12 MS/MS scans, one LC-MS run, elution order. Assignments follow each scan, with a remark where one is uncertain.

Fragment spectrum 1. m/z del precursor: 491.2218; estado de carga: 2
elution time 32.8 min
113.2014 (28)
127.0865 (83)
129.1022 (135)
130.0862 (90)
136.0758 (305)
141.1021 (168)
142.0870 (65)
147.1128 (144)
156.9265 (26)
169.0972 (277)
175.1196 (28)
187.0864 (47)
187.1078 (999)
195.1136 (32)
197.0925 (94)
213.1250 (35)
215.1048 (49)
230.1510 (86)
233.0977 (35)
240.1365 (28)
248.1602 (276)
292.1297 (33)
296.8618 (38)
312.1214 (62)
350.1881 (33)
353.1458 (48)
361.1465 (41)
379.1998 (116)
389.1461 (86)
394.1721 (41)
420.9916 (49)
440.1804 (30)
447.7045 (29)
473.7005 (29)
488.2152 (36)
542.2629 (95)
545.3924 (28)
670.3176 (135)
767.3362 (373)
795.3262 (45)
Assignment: DVD(-h2o)GAYMTK
Conf.: good
Other possibilities: none
Protein match: Keratin, type II cytoskeletal 1 (KRT1, P04264)
Measured neutral mass: 980.429 Da
Labelled peaks: 129.10: y1-H2O; 130.09: y1-NH3; 136.08: immonium Y; 147.11: y1; 187.11: a2; 197.09: b2-H2O; 215.10: b2; 230.15: y2-H2O; 248.16: y2; 292.13: int. GAY; 312.12: b3; 379.20: y3; 389.15: int. D(-h2o)GAY; 440.18: b5; 542.26: y4; 670.32: y6; 767.34: y7

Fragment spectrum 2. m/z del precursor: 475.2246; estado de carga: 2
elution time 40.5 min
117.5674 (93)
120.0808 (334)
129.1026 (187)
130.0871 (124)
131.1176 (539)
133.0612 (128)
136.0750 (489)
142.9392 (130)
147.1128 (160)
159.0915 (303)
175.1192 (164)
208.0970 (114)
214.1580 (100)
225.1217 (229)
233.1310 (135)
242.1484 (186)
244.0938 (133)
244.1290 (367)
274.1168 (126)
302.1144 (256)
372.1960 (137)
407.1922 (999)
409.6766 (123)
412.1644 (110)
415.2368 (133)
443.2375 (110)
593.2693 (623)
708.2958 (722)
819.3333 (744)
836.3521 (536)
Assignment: IQDWYD(-h2o)K
Conf.: good
Other possibilities: none
Protein match: Keratin, type I cytoskeletal 9 (KRT9, P35527)
Measured neutral mass: 948.435 Da
Labelled peaks: 129.10: y1-H2O; 130.09: y1-NH3; 136.08: immonium Y; 147.11: y1; 159.09: immonium W; 214.16: a2; 225.12: b2-NH3; 242.15: b2; 244.09: int. QD; 244.13: y2; 274.12: int. DW-CO; 302.11: int. DW; 407.19: y3; 409.68: y6-H2O++; 593.27: y4; 708.30: y5; 819.33: y6-NH3; 836.35: y6

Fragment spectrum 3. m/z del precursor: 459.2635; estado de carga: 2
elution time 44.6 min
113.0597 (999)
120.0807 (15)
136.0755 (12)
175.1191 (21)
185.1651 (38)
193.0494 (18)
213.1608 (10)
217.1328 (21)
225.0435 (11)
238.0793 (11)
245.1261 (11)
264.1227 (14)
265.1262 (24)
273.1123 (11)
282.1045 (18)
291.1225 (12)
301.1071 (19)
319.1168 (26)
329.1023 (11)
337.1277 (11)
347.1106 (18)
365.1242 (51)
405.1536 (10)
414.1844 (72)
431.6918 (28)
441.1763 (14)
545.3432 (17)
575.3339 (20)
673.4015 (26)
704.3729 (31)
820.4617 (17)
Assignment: PFQLVTGR
Conf.: fair
Other possibilities: none
Measured neutral mass: 916.512 Da
Labelled peaks: 120.08: immonium F; 175.12: y1; 217.13: a2; 245.13: b2; 545.34: y5; 673.40: y6; 820.46: y7

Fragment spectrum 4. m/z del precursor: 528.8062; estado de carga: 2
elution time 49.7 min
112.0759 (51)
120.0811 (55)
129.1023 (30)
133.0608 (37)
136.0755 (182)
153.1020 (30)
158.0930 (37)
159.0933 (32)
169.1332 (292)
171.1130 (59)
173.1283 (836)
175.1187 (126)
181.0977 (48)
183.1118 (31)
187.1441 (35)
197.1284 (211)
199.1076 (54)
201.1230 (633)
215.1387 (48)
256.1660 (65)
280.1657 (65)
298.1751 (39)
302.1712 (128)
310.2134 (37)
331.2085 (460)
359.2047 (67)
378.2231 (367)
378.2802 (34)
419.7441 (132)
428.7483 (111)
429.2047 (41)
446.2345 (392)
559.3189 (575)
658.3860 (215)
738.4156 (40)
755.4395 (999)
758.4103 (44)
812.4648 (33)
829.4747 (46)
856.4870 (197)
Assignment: SLTPVLDGVR
Conf.: firm
Other possibilities: none
Protein match: Collagen alpha-1(VII) chain (COL7A1, Q02388)
Measured neutral mass: 1055.598 Da
Cleavage: one end was not made by the enzyme
Labelled peaks: 158.09: y1-NH3; 169.13: int. PV-CO; 171.11: int. TP-CO; 173.13: a2; 175.12: y1; 181.10: int. TP-H2O; 183.11: b2-H2O; 187.14: int. LT-CO; 197.13: int. PV; 199.11: int. TP; 201.12: b2; 215.14: int. LT; 280.17: y5++; 298.18: int. TPV; 302.17: b3; 310.21: int. PVL; 331.21: y3; 378.22: y7++; 419.74: y8-H2O++; 428.75: y8++; 429.20: y4-NH3; 446.23: y4; 559.32: y5; 658.39: y6; 738.42: y7-NH3; 755.44: y7; 856.49: y8

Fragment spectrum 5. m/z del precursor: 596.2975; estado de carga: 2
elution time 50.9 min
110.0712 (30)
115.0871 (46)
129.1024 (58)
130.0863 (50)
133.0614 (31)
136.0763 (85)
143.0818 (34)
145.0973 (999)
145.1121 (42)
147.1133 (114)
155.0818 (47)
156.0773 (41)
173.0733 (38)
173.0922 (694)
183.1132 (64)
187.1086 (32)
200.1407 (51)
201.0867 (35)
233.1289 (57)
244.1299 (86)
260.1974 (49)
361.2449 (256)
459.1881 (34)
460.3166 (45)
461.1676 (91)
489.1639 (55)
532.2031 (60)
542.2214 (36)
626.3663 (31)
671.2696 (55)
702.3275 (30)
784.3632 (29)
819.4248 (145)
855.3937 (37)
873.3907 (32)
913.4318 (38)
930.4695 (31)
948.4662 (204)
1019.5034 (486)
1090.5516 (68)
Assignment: TAAEN(-nh3)DFVTLK
Conf.: fair
Other possibilities: none
Measured neutral mass: 1190.580 Da
Labelled peaks: 115.09: int. AA-CO; 129.10: y1-H2O; 130.09: y1-NH3; 143.08: int. AA; 145.10: a2; 147.11: y1; 155.08: b2-H2O; 173.09: b2; 201.09: int. AE; 244.13: b3; 260.20: y2; 361.24: y3; 459.19: int. N(-nh3)DFV; 460.32: y4; 489.16: int. EN(-nh3)DF; 819.42: y7; 948.47: y8; 1019.50: y9; 1090.55: y10

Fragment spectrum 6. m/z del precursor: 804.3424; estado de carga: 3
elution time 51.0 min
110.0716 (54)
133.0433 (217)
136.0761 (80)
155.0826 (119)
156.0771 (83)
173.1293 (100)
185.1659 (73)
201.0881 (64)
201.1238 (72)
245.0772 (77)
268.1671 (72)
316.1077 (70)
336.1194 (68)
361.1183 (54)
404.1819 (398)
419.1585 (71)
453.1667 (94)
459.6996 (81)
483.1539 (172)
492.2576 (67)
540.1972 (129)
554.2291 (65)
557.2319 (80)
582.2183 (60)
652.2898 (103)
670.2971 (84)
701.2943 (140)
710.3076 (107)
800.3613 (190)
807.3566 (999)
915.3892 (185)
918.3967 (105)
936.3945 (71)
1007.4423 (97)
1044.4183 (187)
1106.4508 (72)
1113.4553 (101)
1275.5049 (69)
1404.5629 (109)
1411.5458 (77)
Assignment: unidentified
Measured neutral mass: 2410.005 Da

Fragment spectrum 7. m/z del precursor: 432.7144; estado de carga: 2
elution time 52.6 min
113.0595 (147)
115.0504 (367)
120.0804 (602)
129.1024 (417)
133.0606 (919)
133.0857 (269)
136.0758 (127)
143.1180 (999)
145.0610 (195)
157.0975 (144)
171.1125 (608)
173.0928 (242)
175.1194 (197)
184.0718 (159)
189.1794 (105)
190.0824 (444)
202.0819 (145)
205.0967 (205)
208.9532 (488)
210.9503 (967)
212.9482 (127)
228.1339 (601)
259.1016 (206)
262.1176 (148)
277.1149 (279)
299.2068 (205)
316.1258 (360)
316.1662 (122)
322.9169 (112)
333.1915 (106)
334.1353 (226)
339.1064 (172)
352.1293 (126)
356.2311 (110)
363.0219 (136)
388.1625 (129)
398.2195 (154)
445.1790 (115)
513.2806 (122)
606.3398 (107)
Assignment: GLGVGFGSGGG
Conf.: firm
Other possibilities: none
Protein match: Keratin, type II cytoskeletal 5 (KRT5, P13647)
Measured neutral mass: 863.414 Da
Cleavage: one end was not made by the enzyme
Labelled peaks: 115.05: y2-H2O; 120.08: immonium F; 129.10: int. GV-CO; 133.06: y2; 143.12: a2; 145.06: int. GS; 157.10: int. GV; 171.11: b2; 184.07: int. GSG-H2O; 190.08: y3; 202.08: int. GSG; 205.10: int. GF; 228.13: b3; 259.10: y4-H2O; 262.12: int. GFG; 277.11: y4; 316.13: y5-H2O; 334.14: y5; 513.28: b6-H2O

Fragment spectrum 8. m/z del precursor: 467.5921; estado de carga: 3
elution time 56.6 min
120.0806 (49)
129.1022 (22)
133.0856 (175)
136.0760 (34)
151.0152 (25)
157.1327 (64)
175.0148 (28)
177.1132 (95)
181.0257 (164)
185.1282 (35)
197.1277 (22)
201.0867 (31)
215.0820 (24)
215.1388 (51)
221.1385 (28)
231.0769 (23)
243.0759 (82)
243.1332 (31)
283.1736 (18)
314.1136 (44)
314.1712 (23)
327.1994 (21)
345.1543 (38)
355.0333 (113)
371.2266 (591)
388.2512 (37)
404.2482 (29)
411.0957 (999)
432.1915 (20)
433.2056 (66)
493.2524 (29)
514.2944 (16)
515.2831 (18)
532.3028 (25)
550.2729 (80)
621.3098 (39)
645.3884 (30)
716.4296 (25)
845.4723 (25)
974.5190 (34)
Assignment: LAELEEALQK(cm)AK
Conf.: tentative
Other possibilities: none
Measured neutral mass: 1399.754 Da
Labelled peaks: 129.10: y1-H2O; 157.13: a2; 185.13: b2; 314.17: b3; 404.25: y3; 514.29: y4-H2O; 515.28: y4-NH3; 532.30: y4; 645.39: y5; 716.43: y6; 845.47: y7; 974.52: y8

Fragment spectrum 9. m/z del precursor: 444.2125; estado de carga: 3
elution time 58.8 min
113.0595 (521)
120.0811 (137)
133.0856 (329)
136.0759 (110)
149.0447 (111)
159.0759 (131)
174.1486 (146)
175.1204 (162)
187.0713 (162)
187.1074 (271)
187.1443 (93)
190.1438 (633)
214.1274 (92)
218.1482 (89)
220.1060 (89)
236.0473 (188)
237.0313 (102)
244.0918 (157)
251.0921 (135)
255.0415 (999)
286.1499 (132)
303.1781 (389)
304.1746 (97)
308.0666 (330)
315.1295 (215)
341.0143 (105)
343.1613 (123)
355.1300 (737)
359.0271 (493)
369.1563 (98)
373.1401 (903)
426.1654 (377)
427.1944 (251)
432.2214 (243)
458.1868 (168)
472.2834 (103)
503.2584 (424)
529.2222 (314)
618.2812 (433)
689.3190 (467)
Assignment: N(deam)VQDAIADAEQR
Conf.: fair
Other possibilities: NVQ(deam)DAIADAEQR [speculative]
These differ only in where the modification sits.
Protein match: Keratin, type II cytoskeletal 2 epidermal (KRT2, P35908)
Measured neutral mass: 1329.616 Da
Labelled peaks under the best match: 175.12: y1; 187.11: a2; 286.15: y2-NH3; 303.18: y2; 315.13: int. QDA; 343.16: b3; 432.22: y3; 458.19: b4; 503.26: y4; 529.22: b5; 618.28: y5; 689.32: y6

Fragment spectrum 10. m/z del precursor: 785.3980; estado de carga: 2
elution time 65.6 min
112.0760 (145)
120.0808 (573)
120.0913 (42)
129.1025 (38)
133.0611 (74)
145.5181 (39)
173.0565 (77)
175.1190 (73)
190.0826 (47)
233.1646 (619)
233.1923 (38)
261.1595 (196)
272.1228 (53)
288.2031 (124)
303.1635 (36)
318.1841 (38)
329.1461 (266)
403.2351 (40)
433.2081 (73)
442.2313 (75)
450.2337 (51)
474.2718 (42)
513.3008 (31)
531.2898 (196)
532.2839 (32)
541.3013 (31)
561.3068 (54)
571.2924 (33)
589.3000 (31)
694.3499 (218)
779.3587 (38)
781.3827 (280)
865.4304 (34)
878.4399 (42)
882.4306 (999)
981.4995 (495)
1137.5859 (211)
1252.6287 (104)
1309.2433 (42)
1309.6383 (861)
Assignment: FLGDK(fo)VTSYGGELR
Conf.: good
Other possibilities: none
Protein match: Basement membrane-specific heparan sulfate proteoglycan core protein (HSPG2, P98160)
Measured neutral mass: 1568.781 Da
Labelled peaks: 120.08: immonium F; 173.06: int. GD; 175.12: y1; 233.16: a2; 261.16: b2; 272.12: int. DK(fo); 288.20: y2; 318.18: b3; 329.15: int. GDK(fo); 433.21: b4; 442.23: int. LGDK(fo); 474.27: y4; 531.29: y5; 561.31: a5; 571.29: b5-H2O; 589.30: b5; 694.35: y6; 781.38: y7; 882.43: y8; 981.50: y9; 1137.59: y10; 1252.63: y11; 1309.64: y12

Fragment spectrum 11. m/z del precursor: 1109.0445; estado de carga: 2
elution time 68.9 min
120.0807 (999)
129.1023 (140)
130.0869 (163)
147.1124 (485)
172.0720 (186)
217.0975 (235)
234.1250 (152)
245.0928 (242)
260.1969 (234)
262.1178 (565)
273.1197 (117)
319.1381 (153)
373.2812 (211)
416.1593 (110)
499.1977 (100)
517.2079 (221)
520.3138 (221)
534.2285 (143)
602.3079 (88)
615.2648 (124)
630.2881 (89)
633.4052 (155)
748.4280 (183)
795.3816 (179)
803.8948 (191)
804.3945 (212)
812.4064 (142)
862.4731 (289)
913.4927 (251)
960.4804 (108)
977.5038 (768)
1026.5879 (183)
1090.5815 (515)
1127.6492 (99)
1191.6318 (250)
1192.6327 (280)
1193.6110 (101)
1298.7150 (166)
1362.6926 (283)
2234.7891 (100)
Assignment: SIPHPGYSHPGHSN(deam)DLM(ox)LIK
Conf.: tentative
Other possibilities: SIPHPGYSHPGHSNDLM(ox)LIK isolated at M+1 [tentative]
A deamidated peptide is hard to tell from a heavier isotope of the unmodified one.
Protein match: Kallikrein-5 (KLK5, Q9Y337)
Measured neutral mass: 2216.074 Da
Labelled peaks under the best match: 129.10: y1-H2O; 130.09: y1-NH3; 147.11: y1; 260.20: y2; 373.28: y3; 520.31: y4; 633.41: y5; 748.43: y6

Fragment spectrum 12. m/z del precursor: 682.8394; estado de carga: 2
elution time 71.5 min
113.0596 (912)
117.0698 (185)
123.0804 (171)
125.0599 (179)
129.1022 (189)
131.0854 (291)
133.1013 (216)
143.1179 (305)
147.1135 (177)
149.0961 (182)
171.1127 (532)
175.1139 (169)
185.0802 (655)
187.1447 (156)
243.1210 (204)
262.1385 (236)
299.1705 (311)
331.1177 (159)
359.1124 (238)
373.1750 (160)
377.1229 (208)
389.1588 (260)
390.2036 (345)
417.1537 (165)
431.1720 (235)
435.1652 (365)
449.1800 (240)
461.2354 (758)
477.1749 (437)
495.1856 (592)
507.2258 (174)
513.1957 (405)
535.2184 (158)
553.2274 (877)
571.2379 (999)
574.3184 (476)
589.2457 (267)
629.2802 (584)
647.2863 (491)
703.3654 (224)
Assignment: VAAGVLC(triox)ELAQDK
Conf.: good
Other possibilities: none
Measured neutral mass: 1363.664 Da
Labelled peaks: 129.10: y1-H2O; 143.12: a2; 147.11: y1; 171.11: b2; 262.14: y2; 299.17: b4; 373.18: y3-NH3; 390.20: y3; 461.24: y4; 574.32: y5; 703.37: y6

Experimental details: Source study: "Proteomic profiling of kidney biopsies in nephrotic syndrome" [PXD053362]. This sample is of Homo sapiens origin. Conditions of this sample: material: laser-microdissected kidney biopsy tissue (FFPE); clinical group: idiopathic nephrotic syndrome. The enzyme used for digestion was trypsin. The instrument was Orbitrap Exploris 480, and the fragmentation method was HCD.